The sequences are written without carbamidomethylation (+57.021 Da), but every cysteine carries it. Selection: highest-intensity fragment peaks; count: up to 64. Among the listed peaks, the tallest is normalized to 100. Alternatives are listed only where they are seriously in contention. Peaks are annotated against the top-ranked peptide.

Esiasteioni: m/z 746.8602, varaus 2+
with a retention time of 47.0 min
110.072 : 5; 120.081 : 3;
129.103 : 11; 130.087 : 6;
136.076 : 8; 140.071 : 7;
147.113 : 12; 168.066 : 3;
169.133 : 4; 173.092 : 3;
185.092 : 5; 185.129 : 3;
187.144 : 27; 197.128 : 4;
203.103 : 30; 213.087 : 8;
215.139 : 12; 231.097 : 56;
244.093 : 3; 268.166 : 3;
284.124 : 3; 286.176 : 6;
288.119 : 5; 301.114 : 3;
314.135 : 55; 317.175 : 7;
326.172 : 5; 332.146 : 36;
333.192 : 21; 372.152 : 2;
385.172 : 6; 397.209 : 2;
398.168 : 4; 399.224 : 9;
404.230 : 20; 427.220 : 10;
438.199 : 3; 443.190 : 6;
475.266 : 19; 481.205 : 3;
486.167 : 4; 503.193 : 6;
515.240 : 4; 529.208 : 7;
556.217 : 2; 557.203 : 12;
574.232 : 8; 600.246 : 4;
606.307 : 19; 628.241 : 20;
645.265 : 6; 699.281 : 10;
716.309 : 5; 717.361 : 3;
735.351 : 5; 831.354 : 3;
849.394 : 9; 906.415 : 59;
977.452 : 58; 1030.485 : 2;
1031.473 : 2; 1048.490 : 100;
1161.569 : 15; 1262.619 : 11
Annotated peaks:
| m/z | ion |
|---|---|
| 147.113 | y1+ |
| 333.192 | y2+ |
| 404.230 | y3+ |
| 475.266 | y4+ |
| 606.307 | y5+ |
| 735.351 | y6+ |
| 849.394 | y7+ |
| 906.415 | y8+ |
| 977.452 | y9+ |
| 1048.490 | y10+ |
| 1161.569 | y11+ |
| 1262.619 | y12+ |
| 231.097 | b2+ |
| 332.146 | b3+ |
| 129.103 | y1-H2O+ |
| 130.087 | y1-NH3+ |
| 1030.485 | y10-H2O+ |
| 213.087 | b2-H2O+ |
| 314.135 | b3-H2O+ |
| 427.220 | b4-H2O+ |
| 203.103 | a2+ |
| 185.129 | internal IA |
| 187.144 | internal TI-CO |
| 197.128 | internal TI-H2O |
| 215.139 | internal TI |
| 244.093 | internal NE |
| 268.166 | internal TIA-H2O |
| 286.176 | internal TIA |
| 301.114 | internal GNE |
| 372.152 | internal AGNE |
Assignment: TETIAAGNEMAAWK
Reliability: almost certain
Other possibilities: none found
PTMs: none
Chemical formula: C64H101N17O22S
Calculated monoisotopic mass: 1491.7028 Da
Mass error: +2.1 ppm
Matched intensity: 77%
Bond coverage: 12 of 13
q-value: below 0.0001
Observed mass: 1491.706 Da
Stretches of unproven order: T1-E2

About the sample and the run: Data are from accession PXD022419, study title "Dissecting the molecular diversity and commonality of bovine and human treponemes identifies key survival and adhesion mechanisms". Sample details: organism: Treponema phagedenis; material: cell pellet. The enzyme used for digestion was trypsin. The mass spectrometer was Q Exactive.